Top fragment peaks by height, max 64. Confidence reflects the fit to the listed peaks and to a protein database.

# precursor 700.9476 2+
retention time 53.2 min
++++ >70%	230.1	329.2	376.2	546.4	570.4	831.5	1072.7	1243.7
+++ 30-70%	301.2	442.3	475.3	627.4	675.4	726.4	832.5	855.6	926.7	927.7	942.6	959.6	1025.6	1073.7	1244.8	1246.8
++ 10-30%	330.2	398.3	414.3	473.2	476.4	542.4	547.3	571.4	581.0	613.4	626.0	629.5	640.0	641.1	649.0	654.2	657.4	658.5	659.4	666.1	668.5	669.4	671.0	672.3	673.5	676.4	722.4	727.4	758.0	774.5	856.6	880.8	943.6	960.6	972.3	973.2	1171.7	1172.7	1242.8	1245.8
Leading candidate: (tmt)-VLQGVEAVK(tmt)
Chance of being right: 0.99
Mods: a TMT 6/10/11-plex tag on the N-terminus and a TMT 6/10/11-plex tag on K9 | Elemental formula: C58[13C]8H115N13[15N]2O17 | Precursor mass error: +0.1 ppm | Explained intensity: 63% | Bond coverage: 8 of 8 | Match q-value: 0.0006 | Protein's organism: Pelagomonas calceolata | Residues the ladder does not order: none
Peak labels: 376.2: y1, 475.3: y2, 546.4: y3, 675.4: y4, 774.5: y5, 831.5: y6, 959.6: y7, 1072.7: y8, 329.2: b1, 442.3: b2, 570.4: b3, 627.4: b4, 726.4: b5, 855.6: b6, 926.7: b7, 1025.6: b8, 657.4: y4-H2O, 301.2: a1, 414.3: a2, 542.4: a3, 476.4: y2 isotope, 547.3: y3 isotope, 571.4: b3 isotope, 676.4: y4 isotope, 727.4: b5 isotope, 832.5: y6 isotope, 856.6: b6 isotope, 927.7: b7 isotope, 960.6: y7 isotope, 1073.7: y8 isotope

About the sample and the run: The biological source of the sample is Pelagomonas calceolata. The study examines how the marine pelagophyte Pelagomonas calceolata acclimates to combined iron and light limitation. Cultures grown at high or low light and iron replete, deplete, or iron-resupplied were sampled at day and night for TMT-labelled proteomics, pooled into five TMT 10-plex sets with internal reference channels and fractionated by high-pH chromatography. Conditions of this sample: strain: CCMP1756; material: cells; medium: Aquil synthetic seawater; mixed conditions: iron replete, deplete and resupply at high and low light, day and night, plus pooled reference; fraction: 4. Digestion: trypsin. Data were collected with CID fragmentation on LTQ Orbitrap Velos. Fragments were measured at unit resolution, so match them within 0.5 m/z.